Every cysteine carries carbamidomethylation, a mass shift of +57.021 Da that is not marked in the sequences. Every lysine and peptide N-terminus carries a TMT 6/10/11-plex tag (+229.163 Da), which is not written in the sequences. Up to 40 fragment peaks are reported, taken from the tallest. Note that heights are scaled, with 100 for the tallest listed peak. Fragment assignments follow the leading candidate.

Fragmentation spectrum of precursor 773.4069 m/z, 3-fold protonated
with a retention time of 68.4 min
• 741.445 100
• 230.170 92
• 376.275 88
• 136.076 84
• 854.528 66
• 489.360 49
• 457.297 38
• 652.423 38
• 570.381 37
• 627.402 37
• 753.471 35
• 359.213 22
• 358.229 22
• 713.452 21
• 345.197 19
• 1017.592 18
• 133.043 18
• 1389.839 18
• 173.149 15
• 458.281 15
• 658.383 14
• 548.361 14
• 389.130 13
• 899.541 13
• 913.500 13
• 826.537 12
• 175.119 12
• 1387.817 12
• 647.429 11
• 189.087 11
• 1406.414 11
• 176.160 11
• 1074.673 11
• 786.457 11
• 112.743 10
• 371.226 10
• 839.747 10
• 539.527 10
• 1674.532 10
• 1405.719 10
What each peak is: 376.275 [y1], 489.360 [y2], 652.423 [y3], 753.471 [y4], 913.500 [y5], 358.229 [b1], 457.297 [b2], 570.381 [b3], 627.402 [b4], 741.445 [b5], 854.528 [b6], 1017.592 [b7], 1405.719 [b11], 713.452 [a5], 826.537 [a6], 389.130 [internal-SEGD], 133.043 [imm. C(cam)], 136.076 [imm. Y], 230.170 [whole tag]
Best candidate: QVLGNLYSEGDCTYLK - very strong
Modified residues: only the fixed ones
Formula: C97[13C]8H166N22[15N]2O32S
Bond coverage: 12 of 15
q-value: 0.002
Precursor neutral mass: 2317.199 Da
Peptide ends: one end was not made by the enzyme
Order not fixed by the main ion series: S8-D11

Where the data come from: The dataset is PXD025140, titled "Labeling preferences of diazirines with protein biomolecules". Organism: Homo sapiens. Experimental condition: strain: SK-N-SH; material: cells; extract: streptavidin enrichment of probe-labelled proteins, tryptic peptides; fraction: fraction 4. The enzyme used for digestion was trypsin. For these measurements the instrument was Orbitrap Fusion and fragmentation was done by HCD.